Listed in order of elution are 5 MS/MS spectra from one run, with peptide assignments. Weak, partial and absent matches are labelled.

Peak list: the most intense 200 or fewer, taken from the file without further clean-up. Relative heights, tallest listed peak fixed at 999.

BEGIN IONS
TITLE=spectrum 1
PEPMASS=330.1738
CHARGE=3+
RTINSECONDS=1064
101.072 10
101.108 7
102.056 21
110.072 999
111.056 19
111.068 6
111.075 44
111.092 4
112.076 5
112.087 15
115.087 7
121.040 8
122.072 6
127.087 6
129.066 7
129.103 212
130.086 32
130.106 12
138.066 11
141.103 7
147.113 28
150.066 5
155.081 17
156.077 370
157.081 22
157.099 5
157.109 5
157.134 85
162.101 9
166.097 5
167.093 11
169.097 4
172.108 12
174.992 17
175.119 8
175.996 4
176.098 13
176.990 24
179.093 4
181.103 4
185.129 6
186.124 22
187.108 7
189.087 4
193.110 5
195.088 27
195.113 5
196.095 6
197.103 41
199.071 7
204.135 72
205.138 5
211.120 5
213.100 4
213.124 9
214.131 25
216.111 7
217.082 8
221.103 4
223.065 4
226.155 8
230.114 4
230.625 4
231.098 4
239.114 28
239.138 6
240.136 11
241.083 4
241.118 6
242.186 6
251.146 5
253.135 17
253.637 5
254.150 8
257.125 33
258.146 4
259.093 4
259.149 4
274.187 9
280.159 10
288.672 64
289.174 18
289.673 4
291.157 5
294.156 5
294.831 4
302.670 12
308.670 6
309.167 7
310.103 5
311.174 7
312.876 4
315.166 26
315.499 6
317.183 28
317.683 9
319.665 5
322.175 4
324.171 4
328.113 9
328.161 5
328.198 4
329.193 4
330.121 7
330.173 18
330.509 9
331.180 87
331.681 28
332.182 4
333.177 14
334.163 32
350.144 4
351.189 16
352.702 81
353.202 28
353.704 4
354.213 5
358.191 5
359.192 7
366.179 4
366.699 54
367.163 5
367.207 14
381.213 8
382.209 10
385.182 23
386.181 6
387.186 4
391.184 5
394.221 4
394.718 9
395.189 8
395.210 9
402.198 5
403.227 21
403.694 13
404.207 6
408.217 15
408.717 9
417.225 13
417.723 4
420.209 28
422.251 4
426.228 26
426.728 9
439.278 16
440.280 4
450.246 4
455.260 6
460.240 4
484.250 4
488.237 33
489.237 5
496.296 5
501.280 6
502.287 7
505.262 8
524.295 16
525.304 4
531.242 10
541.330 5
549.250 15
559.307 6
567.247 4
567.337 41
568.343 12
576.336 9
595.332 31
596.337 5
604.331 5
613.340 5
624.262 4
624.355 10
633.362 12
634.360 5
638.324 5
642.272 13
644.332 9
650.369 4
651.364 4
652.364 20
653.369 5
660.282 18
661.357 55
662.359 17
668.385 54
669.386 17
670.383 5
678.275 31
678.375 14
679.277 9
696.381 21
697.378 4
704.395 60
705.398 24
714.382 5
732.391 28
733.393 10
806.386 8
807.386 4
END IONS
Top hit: HGRPGVGATH [99%]
Monoisotopic mass: 987.4999 Da
Mass error: -0.3 ppm
Measured neutral mass: 987.500 Da
What each peak is: 110.072 imm. H, 111.075 imm. H isotope, 112.087 imm. R-NH3, 127.087 int PG-CO, 129.066 y2++, 129.103 int GV-CO, 130.106 int GV-CO isotope, 138.066 y1-H2O+, 155.081 int PG, 156.077 y1+, 157.081 y1+ isotope, 157.099 int GV, 167.093 a2+, 176.098 b3++, 195.088 b2+, 214.131 int GR, 216.111 b4-NH3++, 230.114 int GAT, 239.114 y2-H2O+, 253.135 b5++, 253.637 b5++ isotope, 254.150 int PGV, 257.125 y2+, 294.156 b6-NH3++, 302.670 b6++, 311.174 int PGVG, 319.665 y7++, 322.175 b7-H2O++, 324.171 parent-H2O+++, 328.161 y3+, 330.173 parent+++, 330.509 parent+++ isotope, 333.177 b3-H2O+, 334.163 b3-NH3+, 351.189 b3+, 366.699 b8++, 382.209 int PGVGA, 385.182 y4+, 408.217 b9-H2O++, 408.717 b9-H2O++ isotope, 417.225 b9++, 417.723 b9++ isotope, 426.228 y9++, 426.728 y9++ isotope, 484.250 y5+, 488.237 b5-NH3+, 489.237 b5-NH3+ isotope, 505.262 b5+, 576.336 a6+, 604.331 b6+, 633.362 a7+, 634.360 a7+ isotope, 638.324 y7+, 644.332 b7-NH3+, 661.357 b7+, 662.359 b7+ isotope, 704.395 a8+, 705.398 a8+ isotope, 714.382 b8-H2O+, 732.391 b8+, 733.393 b8+ isotope

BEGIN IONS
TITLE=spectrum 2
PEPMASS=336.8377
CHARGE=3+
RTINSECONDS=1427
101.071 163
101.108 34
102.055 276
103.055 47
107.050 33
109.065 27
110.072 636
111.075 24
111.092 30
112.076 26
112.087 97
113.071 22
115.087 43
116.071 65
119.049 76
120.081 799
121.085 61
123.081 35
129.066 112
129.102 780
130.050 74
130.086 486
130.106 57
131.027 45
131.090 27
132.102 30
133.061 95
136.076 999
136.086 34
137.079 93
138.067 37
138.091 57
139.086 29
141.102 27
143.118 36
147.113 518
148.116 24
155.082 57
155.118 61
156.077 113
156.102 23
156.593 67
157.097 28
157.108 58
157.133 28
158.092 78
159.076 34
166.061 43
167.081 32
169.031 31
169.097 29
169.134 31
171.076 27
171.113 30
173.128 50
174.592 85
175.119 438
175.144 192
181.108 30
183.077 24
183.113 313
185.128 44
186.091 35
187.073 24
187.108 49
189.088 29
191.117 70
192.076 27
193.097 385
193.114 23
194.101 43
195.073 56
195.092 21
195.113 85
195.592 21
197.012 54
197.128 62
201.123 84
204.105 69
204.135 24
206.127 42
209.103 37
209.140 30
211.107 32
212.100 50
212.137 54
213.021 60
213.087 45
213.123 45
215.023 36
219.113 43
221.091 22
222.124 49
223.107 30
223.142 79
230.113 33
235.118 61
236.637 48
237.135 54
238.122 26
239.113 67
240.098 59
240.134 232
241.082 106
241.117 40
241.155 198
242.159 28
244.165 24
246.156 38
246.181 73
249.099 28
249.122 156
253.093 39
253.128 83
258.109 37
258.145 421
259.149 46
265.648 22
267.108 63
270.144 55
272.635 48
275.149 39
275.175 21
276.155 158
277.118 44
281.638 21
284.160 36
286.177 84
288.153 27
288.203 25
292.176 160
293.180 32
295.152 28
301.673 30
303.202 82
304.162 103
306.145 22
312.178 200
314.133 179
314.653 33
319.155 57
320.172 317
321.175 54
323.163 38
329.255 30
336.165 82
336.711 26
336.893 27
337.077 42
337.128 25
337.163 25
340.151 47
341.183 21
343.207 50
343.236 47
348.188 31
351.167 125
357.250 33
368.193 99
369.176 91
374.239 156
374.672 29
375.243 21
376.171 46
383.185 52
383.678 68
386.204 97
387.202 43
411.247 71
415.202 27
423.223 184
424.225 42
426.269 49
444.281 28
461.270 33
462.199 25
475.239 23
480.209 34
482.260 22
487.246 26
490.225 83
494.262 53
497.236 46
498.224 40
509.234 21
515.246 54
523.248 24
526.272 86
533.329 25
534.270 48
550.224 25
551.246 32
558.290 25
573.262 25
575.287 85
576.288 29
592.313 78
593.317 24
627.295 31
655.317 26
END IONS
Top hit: KEQEAFEK [99%]
Monoisotopic mass: 1007.4924 Da
Mass error: -1.1 ppm
Measured neutral mass: 1007.491 Da
What each peak is: 101.071 imm. Q, 101.108 a1+, 102.055 imm. E, 120.081 imm. F, 121.085 imm. F isotope, 129.102 y1-H2O+, 130.086 y1-NH3+, 130.106 y1-H2O+ isotope, 131.090 y1-NH3+ isotope, 147.113 y1+, 148.116 y1+ isotope, 240.134 b2-H2O+, 241.117 b2-NH3+, 249.122 b4-H2O++, 258.145 b2+, 259.149 b2+ isotope, 276.155 y2+, 368.193 b3-H2O+, 369.176 b3-NH3+, 386.204 b3+, 423.223 y3+, 424.225 y3+ isotope, 494.262 y4+, 497.236 b4-H2O+, 498.224 b4-NH3+, 515.246 b4+

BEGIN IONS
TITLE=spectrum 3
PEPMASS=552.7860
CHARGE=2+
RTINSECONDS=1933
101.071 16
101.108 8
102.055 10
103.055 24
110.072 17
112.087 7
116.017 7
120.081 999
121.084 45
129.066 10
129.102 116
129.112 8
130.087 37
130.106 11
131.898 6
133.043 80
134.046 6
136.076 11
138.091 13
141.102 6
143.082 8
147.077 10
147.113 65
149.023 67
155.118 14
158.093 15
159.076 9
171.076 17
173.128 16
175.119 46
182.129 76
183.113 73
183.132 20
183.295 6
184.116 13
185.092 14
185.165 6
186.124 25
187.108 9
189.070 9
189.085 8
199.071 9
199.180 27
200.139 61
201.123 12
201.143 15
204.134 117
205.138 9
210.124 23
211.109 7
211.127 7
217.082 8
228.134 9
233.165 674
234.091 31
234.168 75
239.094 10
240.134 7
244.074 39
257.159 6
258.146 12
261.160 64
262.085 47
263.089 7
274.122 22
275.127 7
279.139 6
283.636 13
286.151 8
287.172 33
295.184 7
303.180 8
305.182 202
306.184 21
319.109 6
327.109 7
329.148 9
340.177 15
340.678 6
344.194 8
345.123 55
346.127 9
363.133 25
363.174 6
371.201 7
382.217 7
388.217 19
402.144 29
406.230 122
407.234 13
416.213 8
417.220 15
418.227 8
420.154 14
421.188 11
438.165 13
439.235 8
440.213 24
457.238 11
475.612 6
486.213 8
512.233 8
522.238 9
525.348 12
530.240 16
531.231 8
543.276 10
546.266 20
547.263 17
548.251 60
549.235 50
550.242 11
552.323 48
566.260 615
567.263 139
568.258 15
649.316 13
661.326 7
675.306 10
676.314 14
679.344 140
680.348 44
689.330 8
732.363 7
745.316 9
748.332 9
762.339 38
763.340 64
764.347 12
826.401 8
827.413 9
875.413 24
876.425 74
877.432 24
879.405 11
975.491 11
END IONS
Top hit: unknown
Measured neutral mass: 1103.557 Da

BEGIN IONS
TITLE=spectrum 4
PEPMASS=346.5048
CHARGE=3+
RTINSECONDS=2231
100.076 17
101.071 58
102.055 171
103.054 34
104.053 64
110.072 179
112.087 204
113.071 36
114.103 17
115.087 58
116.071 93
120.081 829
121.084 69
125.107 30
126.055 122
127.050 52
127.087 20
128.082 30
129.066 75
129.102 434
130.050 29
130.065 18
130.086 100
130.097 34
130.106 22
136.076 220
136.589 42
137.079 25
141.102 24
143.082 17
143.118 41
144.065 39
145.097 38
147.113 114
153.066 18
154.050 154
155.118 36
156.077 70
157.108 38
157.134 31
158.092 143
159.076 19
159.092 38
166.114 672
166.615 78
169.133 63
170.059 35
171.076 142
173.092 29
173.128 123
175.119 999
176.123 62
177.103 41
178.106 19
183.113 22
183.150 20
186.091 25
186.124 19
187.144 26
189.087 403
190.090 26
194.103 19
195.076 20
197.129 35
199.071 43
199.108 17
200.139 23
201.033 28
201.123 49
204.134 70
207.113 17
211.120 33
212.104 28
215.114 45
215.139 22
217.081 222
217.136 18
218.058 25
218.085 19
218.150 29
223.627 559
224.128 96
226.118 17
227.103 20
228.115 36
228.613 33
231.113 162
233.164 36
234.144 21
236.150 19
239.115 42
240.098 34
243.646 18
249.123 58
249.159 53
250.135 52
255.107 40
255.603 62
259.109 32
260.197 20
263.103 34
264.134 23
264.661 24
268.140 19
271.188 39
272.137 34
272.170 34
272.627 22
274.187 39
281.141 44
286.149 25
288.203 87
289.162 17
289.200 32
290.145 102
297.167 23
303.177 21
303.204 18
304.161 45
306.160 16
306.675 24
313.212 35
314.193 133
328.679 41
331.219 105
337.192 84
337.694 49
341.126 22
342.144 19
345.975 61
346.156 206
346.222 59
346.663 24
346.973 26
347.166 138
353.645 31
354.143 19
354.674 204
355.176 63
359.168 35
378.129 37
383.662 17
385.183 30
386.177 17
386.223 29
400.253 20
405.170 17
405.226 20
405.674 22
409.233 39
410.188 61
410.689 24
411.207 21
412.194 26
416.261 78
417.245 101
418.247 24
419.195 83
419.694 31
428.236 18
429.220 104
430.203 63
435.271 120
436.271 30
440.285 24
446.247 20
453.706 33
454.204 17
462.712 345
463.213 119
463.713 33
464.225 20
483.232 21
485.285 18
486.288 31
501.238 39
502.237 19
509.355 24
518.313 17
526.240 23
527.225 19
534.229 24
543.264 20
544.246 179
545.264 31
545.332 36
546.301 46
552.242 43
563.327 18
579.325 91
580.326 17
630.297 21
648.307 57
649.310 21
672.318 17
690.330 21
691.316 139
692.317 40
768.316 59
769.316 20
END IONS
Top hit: LSEFDDRR [99%]
Monoisotopic mass: 1036.4938 Da
Mass error: -1.2 ppm
Measured neutral mass: 1036.493 Da
What each peak is: 102.055 imm. E, 112.087 imm. R-NH3, 120.081 imm. F, 121.084 imm. F isotope, 157.108 y1-H2O+, 158.092 y1-NH3+, 166.114 y2++, 166.615 y2++ isotope, 173.128 a2+, 175.119 y1+, 176.123 y1+ isotope, 183.113 b2-H2O+, 189.087 int SE-CO, 190.090 int SE-CO isotope, 199.071 int SE-H2O, 201.123 b2+, 215.114 y3-NH3++, 217.081 int SE, 218.085 int SE isotope, 223.627 y3++, 224.128 y3++ isotope, 263.103 int FD, 272.137 y4-H2O++, 272.627 y4-NH3++, 281.141 y4++, 313.212 y2-H2O+, 314.193 y2-NH3+, 331.219 y2+, 354.674 y5++, 355.176 y5++ isotope, 378.129 int FDD, 410.188 y6-H2O++, 410.689 y6-H2O++ isotope, 419.195 y6++, 419.694 y6++ isotope, 428.236 y3-H2O+, 429.220 y3-NH3+, 446.247 y3+, 453.706 y7-H2O++, 454.204 y7-H2O++ isotope, 462.712 y7++, 463.213 y7++ isotope, 463.713 y7++ 2nd isotope, 534.229 int FDDR, 543.264 y4-H2O+, 544.246 y4-NH3+, 690.330 y5-H2O+, 691.316 y5-NH3+, 692.317 y5-NH3+ isotope

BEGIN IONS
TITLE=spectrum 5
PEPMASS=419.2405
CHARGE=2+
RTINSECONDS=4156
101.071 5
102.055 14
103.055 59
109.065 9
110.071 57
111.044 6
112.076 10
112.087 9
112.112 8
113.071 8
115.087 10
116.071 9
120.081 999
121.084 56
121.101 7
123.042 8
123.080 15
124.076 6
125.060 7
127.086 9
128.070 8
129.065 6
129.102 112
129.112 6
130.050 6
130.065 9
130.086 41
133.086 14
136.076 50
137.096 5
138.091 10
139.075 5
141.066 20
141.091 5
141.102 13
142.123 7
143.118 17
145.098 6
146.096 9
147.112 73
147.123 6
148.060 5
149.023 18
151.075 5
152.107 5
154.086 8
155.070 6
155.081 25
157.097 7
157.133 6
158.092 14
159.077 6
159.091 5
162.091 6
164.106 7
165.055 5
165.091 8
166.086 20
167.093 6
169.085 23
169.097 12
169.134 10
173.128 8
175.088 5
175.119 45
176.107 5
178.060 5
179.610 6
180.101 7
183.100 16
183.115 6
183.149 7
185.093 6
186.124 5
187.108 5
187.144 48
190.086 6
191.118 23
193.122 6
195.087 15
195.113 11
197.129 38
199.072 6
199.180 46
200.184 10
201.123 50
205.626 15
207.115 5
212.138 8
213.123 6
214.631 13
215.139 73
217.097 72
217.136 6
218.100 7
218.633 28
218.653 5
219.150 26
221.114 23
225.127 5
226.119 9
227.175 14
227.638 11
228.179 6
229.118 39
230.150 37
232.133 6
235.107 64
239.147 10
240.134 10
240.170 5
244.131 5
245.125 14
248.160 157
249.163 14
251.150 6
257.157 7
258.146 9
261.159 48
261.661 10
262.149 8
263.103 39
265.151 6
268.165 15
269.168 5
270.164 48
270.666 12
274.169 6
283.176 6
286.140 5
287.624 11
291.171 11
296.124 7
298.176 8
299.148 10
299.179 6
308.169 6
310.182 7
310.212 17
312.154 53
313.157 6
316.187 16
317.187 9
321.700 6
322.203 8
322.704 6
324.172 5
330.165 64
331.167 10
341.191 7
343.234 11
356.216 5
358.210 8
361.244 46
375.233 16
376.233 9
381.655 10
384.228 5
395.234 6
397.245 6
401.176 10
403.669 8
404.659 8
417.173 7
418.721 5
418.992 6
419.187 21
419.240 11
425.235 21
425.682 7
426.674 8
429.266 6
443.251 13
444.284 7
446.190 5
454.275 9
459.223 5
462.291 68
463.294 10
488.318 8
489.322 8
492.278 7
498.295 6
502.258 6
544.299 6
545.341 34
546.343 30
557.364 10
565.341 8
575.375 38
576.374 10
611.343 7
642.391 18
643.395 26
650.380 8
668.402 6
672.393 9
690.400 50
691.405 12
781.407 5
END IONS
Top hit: FDITLTK [95%]
Monoisotopic mass: 836.4644 Da
Mass error: +2.5 ppm
Measured neutral mass: 836.466 Da
What each peak is: 120.081 imm. F, 121.084 imm. F isotope, 129.102 y1-H2O+, 130.086 y1-NH3+, 147.112 y1+, 187.144 int IT-CO, 197.129 int IT-H2O, 201.123 int DI-CO, 215.139 int IT, 229.118 int DI, 230.150 y2-H2O+, 235.107 a2+, 248.160 y2+, 249.163 y2+ isotope, 263.103 b2+, 298.176 int TLT-H2O, 312.154 int DIT-H2O, 313.157 int DIT-H2O isotope, 316.187 int TLT, 330.165 int DIT, 331.167 int DIT isotope, 343.234 y3-H2O+, 361.244 y3+, 419.240 parent++, 443.251 int DITL, 444.284 y4-H2O+, 459.223 b4-H2O+, 462.291 y4+, 463.294 y4+ isotope, 557.364 y5-H2O+, 575.375 y5+, 576.374 y5+ isotope, 672.393 y6-H2O+, 690.400 y6+, 691.405 y6+ isotope

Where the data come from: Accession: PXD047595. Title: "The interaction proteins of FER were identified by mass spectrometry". Sample: Arabidopsis thaliana. Bead-bound IP proteins denatured in GdmCl, filter-aided (10 kDa) trypsin digestion, C18 StageTip desalting; nano-LC C18 90 min gradient on Q Exactive Plus, top-20 DDA HCD. Sample details: genotype: FER-GFP transgenic; treatment: FER-GFP pull-down. The proteins underwent trypsin digestion. Spectra were recorded on Q Exactive Plus using HCD fragmentation.